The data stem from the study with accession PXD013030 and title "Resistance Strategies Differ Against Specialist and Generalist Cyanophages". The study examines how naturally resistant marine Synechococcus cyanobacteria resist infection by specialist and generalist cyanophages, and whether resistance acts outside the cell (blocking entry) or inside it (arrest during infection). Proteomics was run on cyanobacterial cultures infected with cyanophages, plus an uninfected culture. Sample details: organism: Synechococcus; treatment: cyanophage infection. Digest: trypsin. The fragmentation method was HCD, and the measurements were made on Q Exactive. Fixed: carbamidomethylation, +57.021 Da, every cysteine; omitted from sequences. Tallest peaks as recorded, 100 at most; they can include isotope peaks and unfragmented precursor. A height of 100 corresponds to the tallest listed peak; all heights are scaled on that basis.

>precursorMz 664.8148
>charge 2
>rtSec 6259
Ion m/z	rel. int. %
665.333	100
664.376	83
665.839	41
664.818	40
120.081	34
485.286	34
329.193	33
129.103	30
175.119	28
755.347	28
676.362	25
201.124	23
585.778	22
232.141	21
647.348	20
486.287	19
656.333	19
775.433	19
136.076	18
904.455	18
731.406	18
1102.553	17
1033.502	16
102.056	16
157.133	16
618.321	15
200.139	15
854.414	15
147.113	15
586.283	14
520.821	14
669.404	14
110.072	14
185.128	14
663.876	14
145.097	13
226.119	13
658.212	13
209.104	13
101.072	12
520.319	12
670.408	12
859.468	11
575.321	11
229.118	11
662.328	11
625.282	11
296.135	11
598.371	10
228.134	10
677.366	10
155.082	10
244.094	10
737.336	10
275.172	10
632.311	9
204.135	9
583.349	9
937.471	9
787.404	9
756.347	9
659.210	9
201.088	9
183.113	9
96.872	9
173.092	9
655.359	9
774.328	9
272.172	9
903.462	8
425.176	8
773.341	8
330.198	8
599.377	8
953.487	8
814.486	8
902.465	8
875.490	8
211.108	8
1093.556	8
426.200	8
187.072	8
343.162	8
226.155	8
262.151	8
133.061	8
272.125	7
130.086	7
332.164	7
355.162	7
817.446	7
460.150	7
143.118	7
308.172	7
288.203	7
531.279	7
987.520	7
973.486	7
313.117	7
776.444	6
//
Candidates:
1. GTHEELMALDGR	90%
Mods: none
Monoisotopic mass: 1327.6190 Da
Precursor mass error: -3.0 ppm
Share of listed intensity explained: 16%
Backbone bonds with an ion: 7 of 11
Observed mass: 1327.615 Da
Order taken from the database: G1-T2, E5-L6, A8-D10
Peak identities: 664.818 [parent++]; 175.119 [y1+]; 585.778 [y10++]; 232.141 [y2+]; 904.455 [y8+]; 1033.502 [y9+]; 102.056 [Imm-E]; 586.283 [y10++ isotope]; 110.072 [Imm-H]; 662.328 [y6+]; 296.135 [b3+]; 425.176 [b4+]; 531.279 [y5+]